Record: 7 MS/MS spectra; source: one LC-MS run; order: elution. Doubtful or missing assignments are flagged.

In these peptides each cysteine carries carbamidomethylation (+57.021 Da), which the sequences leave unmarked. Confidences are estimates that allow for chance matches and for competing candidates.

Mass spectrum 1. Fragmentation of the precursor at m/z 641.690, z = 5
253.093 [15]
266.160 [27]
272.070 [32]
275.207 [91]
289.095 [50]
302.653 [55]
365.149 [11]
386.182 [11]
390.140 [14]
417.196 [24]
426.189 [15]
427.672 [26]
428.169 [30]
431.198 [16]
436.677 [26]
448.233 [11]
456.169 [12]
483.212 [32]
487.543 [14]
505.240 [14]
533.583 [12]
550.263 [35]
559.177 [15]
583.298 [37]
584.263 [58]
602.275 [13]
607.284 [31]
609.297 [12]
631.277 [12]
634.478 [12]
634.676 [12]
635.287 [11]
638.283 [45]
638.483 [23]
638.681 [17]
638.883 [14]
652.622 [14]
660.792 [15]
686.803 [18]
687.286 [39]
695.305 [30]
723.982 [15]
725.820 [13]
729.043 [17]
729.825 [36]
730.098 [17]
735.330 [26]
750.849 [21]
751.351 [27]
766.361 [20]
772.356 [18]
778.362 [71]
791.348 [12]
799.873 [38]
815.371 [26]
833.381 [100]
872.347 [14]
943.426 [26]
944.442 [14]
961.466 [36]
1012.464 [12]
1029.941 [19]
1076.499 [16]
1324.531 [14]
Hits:
  CQTGCHKPGVGHGTEPCKHDKPADCDKK (0.90)
Matched intensity: 59%; Protein's organism: Echinococcus multilocularis; Observed mass: 3203.414 Da
Ion assignments: y2 275.207, y4 550.263, y7 833.381, y7++ 417.196, y8 961.466, y9 1076.499, y10++ 607.284, y12++ 751.351, y13++ 799.873, y13+++ 533.583, y16++ 943.426, y21+++ 778.362, b2 289.095, b3 390.140, b7 872.347, b7++ 436.677, b21+++ 791.348, y7-H2O 815.371, y8-NH3 944.442, b2-NH3 272.070, b7-H2O++ 427.672, prec-NH3^5 638.283, int. HD 253.093, int. HK 266.160, int. PCK 386.182, int. CHK 426.189, int. GCHK 483.212, int. PADCD 559.177, int. PCKHDK 766.361, prec-NH3^5 13C 638.483, prec-NH3^5 13C2 638.681, prec-NH3^5 13C3 638.883

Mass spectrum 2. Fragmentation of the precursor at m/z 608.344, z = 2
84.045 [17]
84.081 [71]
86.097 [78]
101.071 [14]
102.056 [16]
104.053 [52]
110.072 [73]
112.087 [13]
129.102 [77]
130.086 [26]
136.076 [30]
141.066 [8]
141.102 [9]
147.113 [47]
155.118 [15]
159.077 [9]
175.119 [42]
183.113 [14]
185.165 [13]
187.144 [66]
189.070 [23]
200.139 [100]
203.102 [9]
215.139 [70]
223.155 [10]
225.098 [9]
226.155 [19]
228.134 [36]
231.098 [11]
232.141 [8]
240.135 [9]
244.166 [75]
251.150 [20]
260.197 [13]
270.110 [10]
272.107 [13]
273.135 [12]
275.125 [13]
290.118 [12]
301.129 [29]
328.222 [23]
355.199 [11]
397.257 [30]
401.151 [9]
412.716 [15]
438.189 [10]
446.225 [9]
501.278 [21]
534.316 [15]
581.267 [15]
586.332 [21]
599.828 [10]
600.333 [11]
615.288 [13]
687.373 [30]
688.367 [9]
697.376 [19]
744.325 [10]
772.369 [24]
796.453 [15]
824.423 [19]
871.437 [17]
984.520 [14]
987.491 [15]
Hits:
  TLLVNQESRR (0.40)
  anything else (0.60)
Observed mass: 1214.673 Da
Ion assignments: y1 175.119, y8++ 501.278, b2 215.139, b3 328.222, y6-NH3 772.369, y7-NH3 871.437, y8-NH3 984.520, a2 187.144, prec-NH3++ 599.828, immonium E-H2O 84.045, immonium L/I 86.097, immonium Q 101.071, immonium E 102.056, immonium R-NH3 112.087, prec-NH3++ 13C 600.333
Looks chimeric with: MGTEVYHHLK, 2+, precursor 607.80. Ions: y1 147.113, b2 189.070, y2 260.197, b3 290.118, y3 397.257, y4 534.316, y5 697.376

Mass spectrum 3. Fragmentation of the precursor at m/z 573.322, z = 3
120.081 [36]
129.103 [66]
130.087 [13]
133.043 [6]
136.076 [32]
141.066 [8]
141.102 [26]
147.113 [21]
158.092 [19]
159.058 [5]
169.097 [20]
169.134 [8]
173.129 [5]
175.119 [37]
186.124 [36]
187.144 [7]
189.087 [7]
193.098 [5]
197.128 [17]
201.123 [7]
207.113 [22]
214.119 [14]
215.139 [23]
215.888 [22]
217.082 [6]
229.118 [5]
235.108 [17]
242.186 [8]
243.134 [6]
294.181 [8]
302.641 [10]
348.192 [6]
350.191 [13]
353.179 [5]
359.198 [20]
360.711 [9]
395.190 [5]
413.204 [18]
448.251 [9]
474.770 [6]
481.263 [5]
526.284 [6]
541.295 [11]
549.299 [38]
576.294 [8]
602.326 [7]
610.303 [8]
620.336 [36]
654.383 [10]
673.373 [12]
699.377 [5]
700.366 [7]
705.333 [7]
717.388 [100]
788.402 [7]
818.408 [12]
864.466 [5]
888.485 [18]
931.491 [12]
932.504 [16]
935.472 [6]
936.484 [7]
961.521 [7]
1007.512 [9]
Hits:
  SFLKPVSEIPATTTAR (0.99)
Matched intensity: 56%; Protein's organism: Echinococcus multilocularis; Observed mass: 1716.944 Da
Ion assignments: y1 175.119, y4 448.251, y5 549.299, y6 620.336, y7 717.388, y7++ 359.198, b2 235.108, b3 348.192, b8 888.485, y1-NH3 158.092, y6-H2O 602.326, y7-H2O 699.377, y7-NH3 700.366, y7-H2O++ 350.191, b10-NH3++ 541.295, a2 207.113, int. PA-CO 141.102, int. PA 169.097, int. PV-CO 169.134, int. SE-CO 189.087, int. PV 197.128, int. EI-CO 215.139, int. SE 217.082, int. LK 242.186, int. EI 243.134, int. PVSE 413.204, int. PVSEI 526.284, immonium F 120.081

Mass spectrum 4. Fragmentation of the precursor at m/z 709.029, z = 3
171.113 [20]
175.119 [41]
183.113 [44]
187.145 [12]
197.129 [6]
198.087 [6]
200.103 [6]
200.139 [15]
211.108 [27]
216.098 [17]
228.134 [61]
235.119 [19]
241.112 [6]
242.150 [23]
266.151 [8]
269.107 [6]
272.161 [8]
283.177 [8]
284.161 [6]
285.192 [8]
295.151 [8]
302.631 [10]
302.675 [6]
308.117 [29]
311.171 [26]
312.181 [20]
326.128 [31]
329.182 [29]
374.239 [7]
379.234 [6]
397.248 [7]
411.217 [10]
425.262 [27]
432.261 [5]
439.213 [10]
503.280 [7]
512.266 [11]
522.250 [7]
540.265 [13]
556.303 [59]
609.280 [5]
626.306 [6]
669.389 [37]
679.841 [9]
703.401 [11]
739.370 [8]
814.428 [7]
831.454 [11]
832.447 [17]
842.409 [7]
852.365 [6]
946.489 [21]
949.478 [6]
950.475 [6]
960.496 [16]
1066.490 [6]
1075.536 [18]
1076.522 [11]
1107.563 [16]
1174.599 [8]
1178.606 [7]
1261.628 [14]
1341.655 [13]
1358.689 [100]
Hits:
  LNTIGMHPSVENYLMLHR (0.99)
Matched intensity: 68%; Protein's organism: Echinococcus multilocularis; Observed mass: 2124.065 Da
Ion assignments: y1 175.119, y2 312.181, y3 425.262, y4 556.303, y5 669.389, y6 832.447, y7 946.489, y8 1075.536, y9 1174.599, y10 1261.628, y11 1358.689, y11++ 679.841, y14++ 842.409, y16++ 949.478, b2 228.134, b3 329.182, y2-NH3 295.151, y11-NH3 1341.655, y12-H2O++ 739.370, b2-NH3 211.108, b3-H2O 311.171, a2 200.139, int. IG 171.113, int. NT-H2O 198.087, int. NT 216.098, int. HP 235.119, int. MH-CO 241.112, int. PSV-H2O 266.151, int. MH 269.107, int. TIG 272.161, int. PSV 284.161, int. GMH 326.128, int. IGMH 439.213

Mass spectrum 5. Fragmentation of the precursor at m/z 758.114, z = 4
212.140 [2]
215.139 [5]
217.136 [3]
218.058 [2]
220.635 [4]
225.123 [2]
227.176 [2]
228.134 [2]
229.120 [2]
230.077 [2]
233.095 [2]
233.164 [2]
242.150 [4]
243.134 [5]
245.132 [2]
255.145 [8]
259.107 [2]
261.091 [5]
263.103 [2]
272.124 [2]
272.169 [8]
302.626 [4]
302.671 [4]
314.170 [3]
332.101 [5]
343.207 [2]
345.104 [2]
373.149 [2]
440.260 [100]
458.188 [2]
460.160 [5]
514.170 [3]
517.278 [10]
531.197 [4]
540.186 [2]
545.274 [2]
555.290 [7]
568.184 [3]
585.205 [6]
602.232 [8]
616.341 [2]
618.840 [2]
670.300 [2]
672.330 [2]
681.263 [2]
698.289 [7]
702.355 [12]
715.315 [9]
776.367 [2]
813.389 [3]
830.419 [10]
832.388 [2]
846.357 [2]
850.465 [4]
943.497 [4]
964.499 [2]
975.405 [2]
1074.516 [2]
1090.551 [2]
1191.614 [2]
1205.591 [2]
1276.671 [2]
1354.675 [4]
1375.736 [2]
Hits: none found
Observed mass: 3028.427 Da
Seems to contain ions of: CGNQAAIMELDDNLKYTFLQFDPAPR, 4+, precursor 757.61. Ions: b2 218.058, b3 332.101, y3 343.207, y4 440.260, b4 460.160, b5 531.197, y5 555.290, b6 602.232, y6 702.355, b7 715.315, y7 830.419, b8 846.357, y8 943.497, b9 975.405, y10 1191.614, y11 1354.675

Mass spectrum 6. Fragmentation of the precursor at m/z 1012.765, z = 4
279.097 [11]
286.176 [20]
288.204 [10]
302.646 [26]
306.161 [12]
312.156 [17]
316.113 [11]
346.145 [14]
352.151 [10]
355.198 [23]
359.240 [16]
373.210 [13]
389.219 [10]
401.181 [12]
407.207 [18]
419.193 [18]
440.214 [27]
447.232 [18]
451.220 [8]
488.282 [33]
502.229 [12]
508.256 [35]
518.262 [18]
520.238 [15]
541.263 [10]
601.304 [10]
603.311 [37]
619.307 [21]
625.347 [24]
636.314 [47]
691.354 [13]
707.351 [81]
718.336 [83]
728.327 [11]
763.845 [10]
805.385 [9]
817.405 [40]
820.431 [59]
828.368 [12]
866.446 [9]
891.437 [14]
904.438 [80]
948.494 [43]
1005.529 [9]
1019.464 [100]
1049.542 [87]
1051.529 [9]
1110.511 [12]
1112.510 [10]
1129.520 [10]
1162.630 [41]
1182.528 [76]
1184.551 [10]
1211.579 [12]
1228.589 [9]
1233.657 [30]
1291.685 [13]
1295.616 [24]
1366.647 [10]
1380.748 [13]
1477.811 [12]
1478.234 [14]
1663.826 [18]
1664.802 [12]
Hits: no reliable match
Observed mass: 4047.031 Da
Seems to contain ions of: VMDPYKASYGVEDAEFAITQLAQTTMR, 3+, precursor 1012.48. Ions: y2 306.161, b3 346.145, y3 407.207, y4 508.256, y5 636.314, y6 707.351, y7 820.431, y8 948.494, y9 1049.542, b10 1112.510, y10 1162.630, b11 1211.579, y11 1233.657

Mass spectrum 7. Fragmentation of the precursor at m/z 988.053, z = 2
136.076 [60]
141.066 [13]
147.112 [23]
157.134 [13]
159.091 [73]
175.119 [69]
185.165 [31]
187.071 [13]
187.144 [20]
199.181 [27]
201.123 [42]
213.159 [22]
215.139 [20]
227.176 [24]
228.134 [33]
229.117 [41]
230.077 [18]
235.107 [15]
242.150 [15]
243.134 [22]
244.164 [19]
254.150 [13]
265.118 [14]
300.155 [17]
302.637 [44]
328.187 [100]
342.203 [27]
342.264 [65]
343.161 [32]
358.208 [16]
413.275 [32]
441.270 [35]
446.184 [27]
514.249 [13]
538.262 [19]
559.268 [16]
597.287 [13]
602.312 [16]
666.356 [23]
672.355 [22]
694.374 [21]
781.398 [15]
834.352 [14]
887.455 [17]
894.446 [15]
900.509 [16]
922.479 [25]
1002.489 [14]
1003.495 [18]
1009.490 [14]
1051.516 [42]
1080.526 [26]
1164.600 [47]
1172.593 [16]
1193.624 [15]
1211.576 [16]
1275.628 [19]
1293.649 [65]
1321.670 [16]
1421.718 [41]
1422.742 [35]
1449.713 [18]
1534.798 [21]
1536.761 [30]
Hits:
  LVDLLKELEEVFQMLR (0.99)
Matched intensity: 31%; Observed mass: 1974.091 Da
Ion assignments: y1 175.119, y5 694.374, y7 922.479, y8 1051.516, y9 1164.600, y10 1293.649, b2 213.159, b3 328.187, b4 441.270, y10-H2O 1275.628, a2 185.165, a4 413.275, int. DLL 342.203

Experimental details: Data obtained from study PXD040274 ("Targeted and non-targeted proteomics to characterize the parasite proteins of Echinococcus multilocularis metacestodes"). The analysed material came from Echinococcus multilocularis. Peptides were produced with trypsin as the protease. Precursors were fragmented using HCD.